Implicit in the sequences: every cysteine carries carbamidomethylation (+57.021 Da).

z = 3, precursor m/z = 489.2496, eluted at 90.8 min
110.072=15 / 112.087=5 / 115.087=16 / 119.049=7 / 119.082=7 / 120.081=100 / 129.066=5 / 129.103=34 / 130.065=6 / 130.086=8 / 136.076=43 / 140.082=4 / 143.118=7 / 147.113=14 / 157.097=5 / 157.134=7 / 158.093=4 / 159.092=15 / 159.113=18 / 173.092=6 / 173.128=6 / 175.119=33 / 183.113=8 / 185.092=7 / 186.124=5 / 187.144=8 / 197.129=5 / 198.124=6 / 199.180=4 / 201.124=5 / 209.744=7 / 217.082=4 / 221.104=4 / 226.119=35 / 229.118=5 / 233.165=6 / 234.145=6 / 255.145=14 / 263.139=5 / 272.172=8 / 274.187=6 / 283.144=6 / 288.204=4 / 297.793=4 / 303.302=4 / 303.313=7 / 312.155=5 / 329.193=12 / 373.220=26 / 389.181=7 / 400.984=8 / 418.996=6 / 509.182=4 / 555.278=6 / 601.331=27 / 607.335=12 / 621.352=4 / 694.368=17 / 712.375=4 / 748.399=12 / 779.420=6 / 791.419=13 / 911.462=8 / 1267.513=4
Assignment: ITDPQYFLDTPR 99%
Elemental formula: C67H100N16O21
Error: +1.4 ppm
Share of listed intensity explained: 51%
Backbone bonds with an ion: 6 of 11
Protein match: Putative hydroxypyruvate isomerase (Hyi, Q8R1F5)
Position in protein: 156-167
Measured neutral mass: 1464.727 Da
Peak annotations:
| m/z | ion |
|---|---|
| 175.119 | y1+ |
| 272.172 | y2+ |
| 373.220 | y3+ |
| 601.331 | y5+ |
| 748.399 | y6+ |
| 911.462 | y7+ |
| 555.278 | b5+ |
| 158.093 | y1-NH3+ |
| 255.145 | y2-NH3+ |
| 197.129 | b2-H2O+ |
| 312.155 | b3-H2O+ |
| 187.144 | a2+ |
| 198.124 | int. PQ-CO |
| 201.124 | int. LD-CO |
| 217.082 | int. TD |
| 226.119 | int. PQ |
| 229.118 | int. LD |
| 389.181 | int. PQY |
| 112.087 | immonium R-NH3 |
| 120.081 | immonium F |
| 136.076 | immonium Y |

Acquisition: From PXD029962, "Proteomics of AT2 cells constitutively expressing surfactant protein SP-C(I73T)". Organism: Mus musculus. For digestion, trypsin was used. For these measurements the instrument was Q Exactive HF and fragmentation was done by HCD.